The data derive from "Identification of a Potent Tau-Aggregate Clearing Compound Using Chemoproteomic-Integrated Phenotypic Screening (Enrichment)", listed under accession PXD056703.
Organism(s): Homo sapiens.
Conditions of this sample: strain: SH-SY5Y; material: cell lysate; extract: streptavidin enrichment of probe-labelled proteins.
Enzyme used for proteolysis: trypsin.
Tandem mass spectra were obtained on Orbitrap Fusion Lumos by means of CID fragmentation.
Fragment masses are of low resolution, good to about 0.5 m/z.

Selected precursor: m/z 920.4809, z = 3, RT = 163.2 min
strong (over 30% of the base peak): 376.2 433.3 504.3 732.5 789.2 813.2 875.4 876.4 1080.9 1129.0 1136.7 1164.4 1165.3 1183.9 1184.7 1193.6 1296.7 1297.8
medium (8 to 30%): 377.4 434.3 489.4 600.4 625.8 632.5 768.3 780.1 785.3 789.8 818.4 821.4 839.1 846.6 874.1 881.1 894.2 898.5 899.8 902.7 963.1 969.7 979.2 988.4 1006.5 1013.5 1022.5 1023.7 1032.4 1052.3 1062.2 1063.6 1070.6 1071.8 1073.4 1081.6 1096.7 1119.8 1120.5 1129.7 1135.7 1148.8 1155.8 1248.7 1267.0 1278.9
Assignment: VQQMIGQIDGLISQLEMDQQAGK(+229.16)
Probability: 0.99
PTMs: a TMT 6/10/11-plex tag on K23; Molecular formula: C114[13C]4H200N31[15N]O39S2; Stretches of unproven order: V1-Q2, Q3-I5, S13-Q14, D18-Q19
Fragment matches:
- y1, 376.2
- y2, 433.3
- y2 M+1, 434.3
- y3, 504.3
- b5, 600.4
- y4, 632.5
- y11(2+), 732.5
- b7-NH3, 768.3
- b7, 785.3
- y12(2+), 789.2
- b15(2+), 813.2
- y14(2+), 874.1
- y6, 875.4
- b8, 898.5
- y16(2+), 988.4
- y7, 1006.5
- b9, 1013.5
- y17(2+), 1052.3
- b10, 1070.6
- b10 M+1, 1071.8
- y18(2+), 1080.9
- b20(2+), 1129.0
- y8, 1135.7
- b21(2+), 1164.4
- b22-H2O(2+) or b11, 1183.9
- y9, 1248.7
- y21(2+), 1267.0
- b12, 1296.7
- b12 M+1, 1297.8